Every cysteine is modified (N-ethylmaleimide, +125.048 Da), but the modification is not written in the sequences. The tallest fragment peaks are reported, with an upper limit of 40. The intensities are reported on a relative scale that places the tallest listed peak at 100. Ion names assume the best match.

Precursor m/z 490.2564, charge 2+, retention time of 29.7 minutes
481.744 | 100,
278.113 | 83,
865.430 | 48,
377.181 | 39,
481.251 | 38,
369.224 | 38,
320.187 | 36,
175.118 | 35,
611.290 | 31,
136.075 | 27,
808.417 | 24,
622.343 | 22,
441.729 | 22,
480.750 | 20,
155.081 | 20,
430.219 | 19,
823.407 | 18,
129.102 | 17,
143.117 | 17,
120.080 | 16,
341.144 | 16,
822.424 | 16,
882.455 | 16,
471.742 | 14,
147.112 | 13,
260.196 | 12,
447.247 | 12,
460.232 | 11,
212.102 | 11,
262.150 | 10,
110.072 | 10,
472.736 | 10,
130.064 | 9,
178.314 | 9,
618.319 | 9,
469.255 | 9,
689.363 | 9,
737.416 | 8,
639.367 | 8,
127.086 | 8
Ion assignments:
- y1 +R, 175.118
- y3 +PP, 369.224
- y6 +GGR, 639.367
- y6²⁺, 320.187
- y9 +GGE, 882.455
- y9²⁺, 441.729
- b2 +PG, 155.081
- b3 +G, 212.102
- b4 +E, 341.144
- b7 +GGR, 611.290
- y6-NH3, 622.343
- y9-NH3, 865.430
- a2, 127.086
- precursor-H2O²⁺, 481.251
- precursor-NH3²⁺, 481.744
Leading candidate: PGGEGGRPPR, very strong, 99%
Elemental formula: C40H66N16O13 | Calculated mass: 978.4995 Da | Precursor error: -1.3 ppm | Backbone bonds with an ion: 6 of 9 | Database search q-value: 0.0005 | Neutral mass: 978.498 Da

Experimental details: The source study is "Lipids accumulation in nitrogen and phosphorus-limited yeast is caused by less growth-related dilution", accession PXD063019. Species listed for the study: Yarrowia lipolytica and Rhodotorula toruloides. The enzyme used for digestion was trypsin. Method used for fragmentation: HCD.